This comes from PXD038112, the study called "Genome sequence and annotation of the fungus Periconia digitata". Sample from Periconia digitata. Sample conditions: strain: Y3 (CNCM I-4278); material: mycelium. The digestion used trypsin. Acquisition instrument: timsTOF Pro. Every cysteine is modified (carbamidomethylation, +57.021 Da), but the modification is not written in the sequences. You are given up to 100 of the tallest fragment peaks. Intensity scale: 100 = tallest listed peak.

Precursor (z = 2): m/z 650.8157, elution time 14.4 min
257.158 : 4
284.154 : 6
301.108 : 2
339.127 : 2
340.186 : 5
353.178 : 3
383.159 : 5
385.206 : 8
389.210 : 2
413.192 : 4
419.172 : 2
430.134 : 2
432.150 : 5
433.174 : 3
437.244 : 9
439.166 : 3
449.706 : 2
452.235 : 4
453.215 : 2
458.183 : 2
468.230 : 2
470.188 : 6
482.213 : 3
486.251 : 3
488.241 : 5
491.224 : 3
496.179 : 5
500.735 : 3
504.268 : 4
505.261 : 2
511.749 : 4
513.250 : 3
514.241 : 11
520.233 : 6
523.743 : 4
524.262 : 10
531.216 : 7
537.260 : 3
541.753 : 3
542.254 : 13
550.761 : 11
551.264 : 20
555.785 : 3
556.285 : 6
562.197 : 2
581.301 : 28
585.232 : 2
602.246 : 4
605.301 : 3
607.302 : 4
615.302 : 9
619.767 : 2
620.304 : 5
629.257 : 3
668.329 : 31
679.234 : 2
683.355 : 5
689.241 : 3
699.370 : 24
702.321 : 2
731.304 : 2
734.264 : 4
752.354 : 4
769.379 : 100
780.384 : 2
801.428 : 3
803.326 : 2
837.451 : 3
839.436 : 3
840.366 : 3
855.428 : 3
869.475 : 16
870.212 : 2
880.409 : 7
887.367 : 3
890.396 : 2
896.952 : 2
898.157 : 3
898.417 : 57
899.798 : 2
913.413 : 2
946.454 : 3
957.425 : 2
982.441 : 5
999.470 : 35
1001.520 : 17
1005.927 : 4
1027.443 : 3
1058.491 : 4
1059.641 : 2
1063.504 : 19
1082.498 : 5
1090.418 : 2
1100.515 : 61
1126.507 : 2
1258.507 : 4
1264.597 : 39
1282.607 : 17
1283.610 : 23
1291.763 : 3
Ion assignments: [(437.244, "y3 +YVR"), (581.301, "y5 +GS"), (668.329, "y6 +S"), (769.379, "y7 +T"), (898.417, "y8 +E"), (449.706, "y8^2"), (999.470, "y9 +T"), (1100.515, "y10 +T"), (550.761, "y10^2"), (607.302, "y11^2 +L"), (1027.443, "b10"), (1126.507, "b11 +V"), (257.158, "y2-NH3"), (752.354, "y7-NH3"), (880.409, "y8-H2O"), (982.441, "y9-NH3"), (491.224, "y9-H2O^2"), (1082.498, "y10-H2O"), (541.753, "y10-H2O^2"), (542.254, "y10-NH3^2"), (284.154, "b3-H2O"), (385.206, "b4-H2O"), (514.241, "b5-H2O"), (615.302, "b6-H2O"), (702.321, "b7-H2O"), (419.172, "internal-TETS")]
Top candidate: SLTTETSGSYVR (prob. 0.99)
Chemical formula: C54H89N15O22; Calculated monoisotopic mass: 1299.6307 Da; Precursor error: -10.6 ppm; Intensity explained: 52%; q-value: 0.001; Protein's organism: Periconia digitata; Measured neutral mass: 1299.617 Da; Order not fixed by the main ion series: G8-S9